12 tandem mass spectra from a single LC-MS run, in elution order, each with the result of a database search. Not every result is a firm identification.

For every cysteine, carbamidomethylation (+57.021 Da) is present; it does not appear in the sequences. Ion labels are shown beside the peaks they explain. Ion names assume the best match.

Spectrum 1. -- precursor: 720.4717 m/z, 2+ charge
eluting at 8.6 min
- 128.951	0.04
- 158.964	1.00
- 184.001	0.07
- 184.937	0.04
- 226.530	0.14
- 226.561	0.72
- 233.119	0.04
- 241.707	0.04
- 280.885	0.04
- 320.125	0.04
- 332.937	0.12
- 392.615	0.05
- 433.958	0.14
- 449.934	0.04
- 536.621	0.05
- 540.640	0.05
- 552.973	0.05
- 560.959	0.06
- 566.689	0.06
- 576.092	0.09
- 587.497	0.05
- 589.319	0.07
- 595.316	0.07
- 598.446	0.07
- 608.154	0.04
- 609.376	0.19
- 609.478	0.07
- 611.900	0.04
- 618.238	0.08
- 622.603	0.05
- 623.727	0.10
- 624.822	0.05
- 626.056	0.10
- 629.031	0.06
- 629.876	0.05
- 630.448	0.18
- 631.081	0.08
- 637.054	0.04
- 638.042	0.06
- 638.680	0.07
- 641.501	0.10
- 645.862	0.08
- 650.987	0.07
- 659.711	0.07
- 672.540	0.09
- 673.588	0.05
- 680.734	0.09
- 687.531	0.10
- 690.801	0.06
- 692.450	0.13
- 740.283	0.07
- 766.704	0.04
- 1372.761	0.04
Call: no reliable match

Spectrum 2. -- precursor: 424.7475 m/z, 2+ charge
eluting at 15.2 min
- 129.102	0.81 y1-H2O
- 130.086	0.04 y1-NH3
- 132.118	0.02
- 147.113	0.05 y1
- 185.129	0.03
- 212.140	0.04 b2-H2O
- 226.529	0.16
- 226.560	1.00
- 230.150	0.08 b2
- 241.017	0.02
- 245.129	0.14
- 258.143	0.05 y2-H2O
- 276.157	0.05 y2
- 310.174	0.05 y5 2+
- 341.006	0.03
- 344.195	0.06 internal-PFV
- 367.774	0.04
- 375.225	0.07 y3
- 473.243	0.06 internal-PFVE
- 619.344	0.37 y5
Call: TKPFVEK - 75%

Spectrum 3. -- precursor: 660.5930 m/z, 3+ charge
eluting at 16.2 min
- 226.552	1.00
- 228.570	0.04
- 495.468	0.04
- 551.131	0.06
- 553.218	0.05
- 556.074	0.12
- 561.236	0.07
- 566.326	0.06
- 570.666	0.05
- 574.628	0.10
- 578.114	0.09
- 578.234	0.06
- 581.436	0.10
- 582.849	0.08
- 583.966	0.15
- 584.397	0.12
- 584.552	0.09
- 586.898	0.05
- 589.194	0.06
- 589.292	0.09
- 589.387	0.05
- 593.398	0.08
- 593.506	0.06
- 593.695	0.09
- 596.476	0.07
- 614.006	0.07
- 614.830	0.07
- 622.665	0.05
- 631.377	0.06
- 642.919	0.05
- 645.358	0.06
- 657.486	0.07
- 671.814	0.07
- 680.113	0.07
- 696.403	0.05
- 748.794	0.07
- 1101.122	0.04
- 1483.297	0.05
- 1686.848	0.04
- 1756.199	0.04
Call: not identified

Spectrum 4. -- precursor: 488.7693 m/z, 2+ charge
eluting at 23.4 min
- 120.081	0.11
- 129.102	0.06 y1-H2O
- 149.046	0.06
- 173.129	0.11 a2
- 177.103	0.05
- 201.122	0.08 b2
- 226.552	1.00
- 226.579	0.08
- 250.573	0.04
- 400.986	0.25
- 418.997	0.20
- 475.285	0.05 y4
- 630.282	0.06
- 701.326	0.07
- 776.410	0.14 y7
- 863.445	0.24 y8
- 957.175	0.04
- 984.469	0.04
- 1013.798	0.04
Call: ISSDVNTIK - 85%
Bonds covered: 3 of 8

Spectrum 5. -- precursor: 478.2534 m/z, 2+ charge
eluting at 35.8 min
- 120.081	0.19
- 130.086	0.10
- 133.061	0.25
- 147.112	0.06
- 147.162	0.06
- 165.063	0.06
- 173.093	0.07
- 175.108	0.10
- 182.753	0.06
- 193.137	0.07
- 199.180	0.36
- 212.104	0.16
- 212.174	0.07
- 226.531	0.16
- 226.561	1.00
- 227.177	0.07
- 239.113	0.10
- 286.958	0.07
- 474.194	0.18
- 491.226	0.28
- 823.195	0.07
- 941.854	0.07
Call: unknown

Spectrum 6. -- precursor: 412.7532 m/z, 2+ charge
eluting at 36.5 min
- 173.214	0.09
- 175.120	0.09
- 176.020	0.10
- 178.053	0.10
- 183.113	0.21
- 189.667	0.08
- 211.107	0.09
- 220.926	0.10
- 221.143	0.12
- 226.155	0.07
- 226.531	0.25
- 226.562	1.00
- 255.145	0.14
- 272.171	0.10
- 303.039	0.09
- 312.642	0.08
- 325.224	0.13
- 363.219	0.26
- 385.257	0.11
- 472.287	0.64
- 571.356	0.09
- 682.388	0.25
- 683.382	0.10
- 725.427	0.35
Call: no reliable match

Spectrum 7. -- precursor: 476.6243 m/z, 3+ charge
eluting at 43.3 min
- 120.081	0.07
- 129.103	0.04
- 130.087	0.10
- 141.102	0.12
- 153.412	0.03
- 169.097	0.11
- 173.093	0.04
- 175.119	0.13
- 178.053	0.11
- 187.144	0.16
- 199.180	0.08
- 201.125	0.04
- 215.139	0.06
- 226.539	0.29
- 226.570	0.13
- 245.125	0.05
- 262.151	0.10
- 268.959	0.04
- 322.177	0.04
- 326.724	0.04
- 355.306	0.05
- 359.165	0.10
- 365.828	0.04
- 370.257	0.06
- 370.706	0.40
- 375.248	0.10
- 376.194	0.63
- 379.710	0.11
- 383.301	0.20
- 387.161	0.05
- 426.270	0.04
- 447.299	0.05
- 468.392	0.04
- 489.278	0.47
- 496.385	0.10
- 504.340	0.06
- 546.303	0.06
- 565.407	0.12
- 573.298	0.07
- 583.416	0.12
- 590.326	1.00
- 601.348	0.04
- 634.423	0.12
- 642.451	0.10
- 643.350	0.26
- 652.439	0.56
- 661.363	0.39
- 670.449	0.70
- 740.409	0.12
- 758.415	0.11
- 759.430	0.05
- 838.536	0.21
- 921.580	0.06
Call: no peptide assigned

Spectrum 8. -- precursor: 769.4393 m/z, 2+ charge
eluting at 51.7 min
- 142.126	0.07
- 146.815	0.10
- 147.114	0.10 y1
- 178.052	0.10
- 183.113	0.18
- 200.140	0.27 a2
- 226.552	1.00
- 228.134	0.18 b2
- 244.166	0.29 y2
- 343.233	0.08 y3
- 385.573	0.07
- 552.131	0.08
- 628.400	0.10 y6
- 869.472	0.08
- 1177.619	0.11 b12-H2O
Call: QVVNGGQNISVVVPK - 90%
Bonds covered: 5 of 14

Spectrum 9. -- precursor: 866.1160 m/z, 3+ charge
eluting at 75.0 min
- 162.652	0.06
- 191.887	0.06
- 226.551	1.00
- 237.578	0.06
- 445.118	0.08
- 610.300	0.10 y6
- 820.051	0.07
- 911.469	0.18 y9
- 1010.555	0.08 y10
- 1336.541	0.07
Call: NVKDLQDTVSGISTQVSTISSSTTK - 60%

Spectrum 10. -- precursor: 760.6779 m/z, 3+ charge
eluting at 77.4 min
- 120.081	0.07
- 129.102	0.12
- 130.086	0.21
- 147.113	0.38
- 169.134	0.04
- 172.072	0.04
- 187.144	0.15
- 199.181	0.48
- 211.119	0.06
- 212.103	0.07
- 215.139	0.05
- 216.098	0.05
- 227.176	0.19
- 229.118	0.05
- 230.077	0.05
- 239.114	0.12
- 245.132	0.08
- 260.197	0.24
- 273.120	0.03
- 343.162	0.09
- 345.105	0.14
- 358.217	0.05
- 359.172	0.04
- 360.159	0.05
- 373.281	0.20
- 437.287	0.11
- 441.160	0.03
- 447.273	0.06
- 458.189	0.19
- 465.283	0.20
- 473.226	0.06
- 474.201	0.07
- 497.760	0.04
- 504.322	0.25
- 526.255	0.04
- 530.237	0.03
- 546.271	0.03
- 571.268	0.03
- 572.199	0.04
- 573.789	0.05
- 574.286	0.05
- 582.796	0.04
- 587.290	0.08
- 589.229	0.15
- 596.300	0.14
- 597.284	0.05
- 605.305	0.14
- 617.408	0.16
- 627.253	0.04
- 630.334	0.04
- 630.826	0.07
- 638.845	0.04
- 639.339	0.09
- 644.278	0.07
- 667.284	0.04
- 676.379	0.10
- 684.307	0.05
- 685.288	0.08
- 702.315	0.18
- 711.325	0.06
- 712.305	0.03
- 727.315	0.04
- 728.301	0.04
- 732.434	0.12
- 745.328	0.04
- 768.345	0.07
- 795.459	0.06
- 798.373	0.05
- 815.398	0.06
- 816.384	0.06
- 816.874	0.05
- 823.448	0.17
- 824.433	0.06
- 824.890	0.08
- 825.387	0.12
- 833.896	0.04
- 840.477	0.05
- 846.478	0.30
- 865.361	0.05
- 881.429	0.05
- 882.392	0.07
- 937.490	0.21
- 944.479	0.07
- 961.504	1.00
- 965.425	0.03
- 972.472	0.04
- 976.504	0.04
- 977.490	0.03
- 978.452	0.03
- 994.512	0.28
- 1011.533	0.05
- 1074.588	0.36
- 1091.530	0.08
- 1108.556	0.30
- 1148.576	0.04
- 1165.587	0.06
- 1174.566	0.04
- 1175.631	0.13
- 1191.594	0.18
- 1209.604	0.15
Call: unassigned

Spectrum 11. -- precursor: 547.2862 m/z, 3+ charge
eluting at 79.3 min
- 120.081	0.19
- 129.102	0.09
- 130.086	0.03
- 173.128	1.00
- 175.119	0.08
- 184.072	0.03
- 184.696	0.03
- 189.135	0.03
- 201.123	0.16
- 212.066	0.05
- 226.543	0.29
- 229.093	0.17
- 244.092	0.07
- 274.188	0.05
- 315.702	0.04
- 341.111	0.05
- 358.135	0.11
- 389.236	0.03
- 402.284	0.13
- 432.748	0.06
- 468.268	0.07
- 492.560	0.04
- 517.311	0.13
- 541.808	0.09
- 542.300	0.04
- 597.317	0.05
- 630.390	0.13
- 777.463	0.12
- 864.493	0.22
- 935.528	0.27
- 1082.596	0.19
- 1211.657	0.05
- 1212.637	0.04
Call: not identified

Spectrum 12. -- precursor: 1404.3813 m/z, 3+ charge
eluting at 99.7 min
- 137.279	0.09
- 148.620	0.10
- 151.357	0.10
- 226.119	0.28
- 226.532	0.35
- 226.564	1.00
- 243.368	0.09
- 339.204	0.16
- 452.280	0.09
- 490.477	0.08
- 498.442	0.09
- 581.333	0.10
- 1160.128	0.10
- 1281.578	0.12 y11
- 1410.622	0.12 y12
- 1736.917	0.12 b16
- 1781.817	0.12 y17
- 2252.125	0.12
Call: ELGLKQPLLGGDTWDLPQLIEIGGSAVEGAYYSTMFDVK - 60%

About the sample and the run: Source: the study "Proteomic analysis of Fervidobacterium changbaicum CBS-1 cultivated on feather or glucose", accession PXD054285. Taxonomy: Fervidobacterium changbaicum. Comparative shotgun proteomics of the thermophilic bacterium Fervidobacterium changbaicum CBS-1 grown anaerobically on chicken feather or glucose as sole carbon source. Cellular proteome and exoproteome were analysed to find enzymes involved in feather keratin degradation. The peptides result from digestion with trypsin. The data come from Orbitrap Exploris 480.